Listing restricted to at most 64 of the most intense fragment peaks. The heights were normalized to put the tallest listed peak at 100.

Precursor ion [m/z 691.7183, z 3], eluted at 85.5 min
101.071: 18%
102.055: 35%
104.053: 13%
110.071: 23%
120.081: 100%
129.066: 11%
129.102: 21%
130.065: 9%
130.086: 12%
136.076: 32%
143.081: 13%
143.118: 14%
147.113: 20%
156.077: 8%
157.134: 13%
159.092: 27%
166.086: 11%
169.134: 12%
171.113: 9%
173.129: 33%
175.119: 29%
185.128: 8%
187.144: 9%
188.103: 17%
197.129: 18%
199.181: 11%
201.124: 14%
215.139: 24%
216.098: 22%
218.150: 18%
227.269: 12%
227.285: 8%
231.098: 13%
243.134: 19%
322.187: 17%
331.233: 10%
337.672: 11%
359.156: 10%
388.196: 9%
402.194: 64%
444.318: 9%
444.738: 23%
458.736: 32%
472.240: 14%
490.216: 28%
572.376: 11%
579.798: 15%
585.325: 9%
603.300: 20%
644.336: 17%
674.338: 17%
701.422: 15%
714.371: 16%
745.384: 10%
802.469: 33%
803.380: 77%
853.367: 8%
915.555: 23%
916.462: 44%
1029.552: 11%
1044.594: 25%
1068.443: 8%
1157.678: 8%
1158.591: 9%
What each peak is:
- 101.071: Q immonium
- 102.055: E immonium
- 110.071: H immonium
- 129.102: y1-H2O+
- 130.086: y1-NH3+
- 147.113: y1+
- 157.134: int IA-CO
- 185.128: int IA
- 187.144: int LT-CO
- 188.103: a2+
- 197.129: int LT-H2O
- 201.124: y2-NH3+
- 215.139: int LT
- 216.098: b2+
- 218.150: y2+
- 231.098: int TE
- 243.134: int EI
- 322.187: int HIA
- 331.233: y3+
- 337.672: b6++
- 359.156: int TEQ
- 402.194: b7++
- 444.318: y4+
- 458.736: b8++
- 472.240: int LTEQ
- 490.216: b4+
- 572.376: y5+
- 579.798: b10++
- 603.300: b5+
- 674.338: b6+
- 701.422: y6+
- 802.469: y7+
- 803.380: b7+
- 915.555: y8+
- 916.462: b8+
- 1029.552: b9+
- 1044.594: y9+
- 1157.678: y10+
- 1158.591: b10+
What it could be: {"[Carbamyl]-ATHHIAEIIELTEQLIAK": "tentative, 45%", "[Carbamyl]-ATHHIAEIIEITEQLIAK": "tentative, 45%"}
Observed mass: 2072.133 Da

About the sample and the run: Peptides were generated by digestion with trypsin. Ion dissociation was performed by HCD.